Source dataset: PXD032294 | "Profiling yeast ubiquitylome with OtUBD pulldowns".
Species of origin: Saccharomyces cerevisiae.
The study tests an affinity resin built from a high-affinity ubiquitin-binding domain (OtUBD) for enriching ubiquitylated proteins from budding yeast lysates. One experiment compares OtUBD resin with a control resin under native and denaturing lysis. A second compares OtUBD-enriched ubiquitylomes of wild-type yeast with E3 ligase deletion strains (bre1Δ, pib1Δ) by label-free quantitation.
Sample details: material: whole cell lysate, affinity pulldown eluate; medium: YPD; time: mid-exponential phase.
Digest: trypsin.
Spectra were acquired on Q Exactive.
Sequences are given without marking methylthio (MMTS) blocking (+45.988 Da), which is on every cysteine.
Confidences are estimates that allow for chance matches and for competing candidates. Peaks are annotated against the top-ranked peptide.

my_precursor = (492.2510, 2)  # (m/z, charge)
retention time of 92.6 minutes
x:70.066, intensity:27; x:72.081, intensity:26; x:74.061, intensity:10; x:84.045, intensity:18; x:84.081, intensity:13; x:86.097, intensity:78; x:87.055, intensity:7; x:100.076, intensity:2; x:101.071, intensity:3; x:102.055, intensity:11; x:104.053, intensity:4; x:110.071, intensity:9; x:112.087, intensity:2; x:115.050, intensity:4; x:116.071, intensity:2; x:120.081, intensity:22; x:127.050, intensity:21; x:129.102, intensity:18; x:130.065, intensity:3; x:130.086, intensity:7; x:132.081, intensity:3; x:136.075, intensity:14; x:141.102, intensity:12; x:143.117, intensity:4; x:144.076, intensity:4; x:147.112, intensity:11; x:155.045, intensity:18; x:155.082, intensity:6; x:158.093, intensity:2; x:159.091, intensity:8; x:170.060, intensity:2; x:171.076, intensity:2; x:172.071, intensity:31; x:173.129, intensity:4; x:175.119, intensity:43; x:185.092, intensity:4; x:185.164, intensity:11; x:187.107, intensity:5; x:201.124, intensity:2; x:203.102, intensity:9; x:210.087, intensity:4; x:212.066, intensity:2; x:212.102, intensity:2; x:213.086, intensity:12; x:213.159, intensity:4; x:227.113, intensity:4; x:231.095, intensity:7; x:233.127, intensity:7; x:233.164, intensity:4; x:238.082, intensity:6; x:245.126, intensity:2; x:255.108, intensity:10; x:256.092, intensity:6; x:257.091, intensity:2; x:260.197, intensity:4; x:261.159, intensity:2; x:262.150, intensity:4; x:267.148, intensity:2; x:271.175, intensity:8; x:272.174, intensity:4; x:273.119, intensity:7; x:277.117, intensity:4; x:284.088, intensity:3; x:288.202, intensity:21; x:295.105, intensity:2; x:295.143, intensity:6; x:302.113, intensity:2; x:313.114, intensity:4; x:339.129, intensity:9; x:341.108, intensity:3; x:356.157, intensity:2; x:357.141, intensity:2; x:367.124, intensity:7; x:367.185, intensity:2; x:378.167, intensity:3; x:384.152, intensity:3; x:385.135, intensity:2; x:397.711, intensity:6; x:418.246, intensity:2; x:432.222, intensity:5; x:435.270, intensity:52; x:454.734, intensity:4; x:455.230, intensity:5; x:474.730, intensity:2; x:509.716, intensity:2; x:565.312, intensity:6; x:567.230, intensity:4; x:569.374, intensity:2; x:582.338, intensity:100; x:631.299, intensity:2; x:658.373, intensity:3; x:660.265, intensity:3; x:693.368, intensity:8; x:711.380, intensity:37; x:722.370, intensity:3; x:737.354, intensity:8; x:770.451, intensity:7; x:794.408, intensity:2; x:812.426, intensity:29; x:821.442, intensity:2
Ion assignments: 74.061: imm. T, 84.045: imm. E-H2O, 86.097: imm. L/I, 87.055: imm. N, 102.055: imm. E, 112.087: imm. R-NH3, 120.081: imm. F, 144.076: a2, 155.045: b2-NH3, 158.093: y1-NH3, 172.071: b2, 175.119: y1, 203.102: internal TE-CO, 213.086: internal TE-H2O, 231.095: internal TE, 233.164: internal FI-CO, 245.126: a3, 255.108: b3-H2O, 256.092: b3-NH3, 261.159: internal FI, 267.148: internal FF-CO, 271.175: y2-NH3, 273.119: b3, 277.117: internal EF, 288.202: y2, 295.143: internal FF, 378.167: internal TEF, 384.152: b4-H2O, 385.135: b4-NH3, 397.711: y6-H2O++, 418.246: y3-NH3, 435.270: y3, 454.734: y7-H2O++, 455.230: y7-NH3++, 565.312: y4-NH3, 582.338: y4, 693.368: y5-H2O, 711.380: y5, 812.426: y6
Proposed peptides: {"GNTEFFIR": "99%"}
Calculated monoisotopic mass: 982.4872 Da
Mass error: +0.2 ppm
Explained intensity: 63%
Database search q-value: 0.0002
Taxon: Saccharomyces cerevisiae